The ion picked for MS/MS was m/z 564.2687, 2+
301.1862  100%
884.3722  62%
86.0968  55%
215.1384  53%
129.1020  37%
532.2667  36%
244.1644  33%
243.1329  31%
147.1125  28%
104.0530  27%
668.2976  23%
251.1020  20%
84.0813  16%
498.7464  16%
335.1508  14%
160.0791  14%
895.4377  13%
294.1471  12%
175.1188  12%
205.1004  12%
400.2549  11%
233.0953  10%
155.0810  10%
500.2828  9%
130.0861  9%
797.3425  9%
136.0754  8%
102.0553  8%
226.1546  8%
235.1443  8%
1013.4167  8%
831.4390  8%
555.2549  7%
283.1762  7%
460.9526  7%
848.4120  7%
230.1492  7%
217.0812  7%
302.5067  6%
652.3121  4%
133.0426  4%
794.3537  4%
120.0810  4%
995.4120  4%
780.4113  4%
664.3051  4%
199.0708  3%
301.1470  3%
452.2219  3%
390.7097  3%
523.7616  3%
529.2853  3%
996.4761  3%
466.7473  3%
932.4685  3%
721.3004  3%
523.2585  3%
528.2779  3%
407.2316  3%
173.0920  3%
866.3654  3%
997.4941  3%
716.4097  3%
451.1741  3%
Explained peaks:
immonium K-NH3: 84.0813
immonium L/I: 86.0968
immonium M: 104.0530
y1-H2O+: 129.1020
y1-NH3+: 130.0861
y1+: 147.1125
a2+: 205.1004
y2-CH4SO+: 230.1492
b2+: 233.0953
y2+: 294.1471
y6++: 390.7097
y3+: 407.2316
y8-CH4SO++: 466.7473
y8++: 498.7464
p-CH4SO++: 532.2667
p-H2O++: 555.2549
y5+: 652.3121
y6-CH4SO+: 716.4097
b6+: 721.3004
y6+: 780.4113
y7-CH4SO+: 831.4390
y7+: 895.4377
y8+: 996.4761
Putative IDs:
1. MTDKNMLM[+15.9949]K	0.99
Formula: C45H82N12O15S3
Calculated monoisotopic mass: 1126.5185 Da
Matched intensity: 37%
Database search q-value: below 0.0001
From protein: Uncharacterized protein (A0A7M7TCF4)
Order not fixed by the main ion series: N5-M6
Apparently also in the isolation window: LESESENYR [z=2] - y1+ 175.1188, b2+ 243.1329, y3+ 452.2219, y5+ 668.2976, y6+ 797.3425, y7+ 884.3722, y8+ 1013.4167

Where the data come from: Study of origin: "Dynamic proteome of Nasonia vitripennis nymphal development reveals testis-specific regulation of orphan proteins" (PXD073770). The sample derives from Nasonia vitripennis. Protease: trypsin. Recorded on Q Exactive HF.